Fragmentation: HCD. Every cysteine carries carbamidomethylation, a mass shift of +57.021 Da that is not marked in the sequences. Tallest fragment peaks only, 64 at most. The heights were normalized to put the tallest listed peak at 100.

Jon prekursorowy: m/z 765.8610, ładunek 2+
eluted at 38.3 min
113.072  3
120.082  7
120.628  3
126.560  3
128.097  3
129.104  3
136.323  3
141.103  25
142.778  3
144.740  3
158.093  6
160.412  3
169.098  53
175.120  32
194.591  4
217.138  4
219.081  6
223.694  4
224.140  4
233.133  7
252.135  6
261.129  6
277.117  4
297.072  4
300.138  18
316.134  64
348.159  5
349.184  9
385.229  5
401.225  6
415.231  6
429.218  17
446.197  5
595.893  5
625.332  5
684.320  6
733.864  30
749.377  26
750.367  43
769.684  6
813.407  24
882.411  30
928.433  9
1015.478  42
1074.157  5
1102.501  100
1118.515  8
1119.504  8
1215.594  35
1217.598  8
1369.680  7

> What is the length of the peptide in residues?
It contains 14 residues.

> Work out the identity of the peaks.
m/z 141.103: a2
m/z 158.093: y1-NH3
m/z 169.098: b2
m/z 175.120: y1
m/z 219.081: int(AM(ox))
m/z 233.133: int(M(ox)I-CO)
m/z 252.135: b3-CH4SO
m/z 261.129: int(M(ox)I)
m/z 316.134: b3
m/z 348.159: int(M(ox)IS)
m/z 349.184: y3
m/z 401.225: a4
m/z 429.218: b4
m/z 625.332: y5
m/z 733.864: precursor-CH4SO^2
m/z 813.407: y7
m/z 928.433: y8
m/z 1015.478: y9
m/z 1102.501: y10
m/z 1215.594: y11

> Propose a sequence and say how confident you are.
PAM(ox)ISSDTSYLSSR, 99%

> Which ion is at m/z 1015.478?
That peak, m/z 1015.478, is y9: the last 9 residues (SDTSYLSSR), charge 1+.

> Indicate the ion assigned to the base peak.
m/z 1102.501 is assigned as y10, that is, the last 10 residues (SSDTSYLSSR), charge 1+.

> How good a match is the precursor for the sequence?
The expected m/z is 765.8589, making the error +2.8 ppm.

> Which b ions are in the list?
b2, b3 and b4.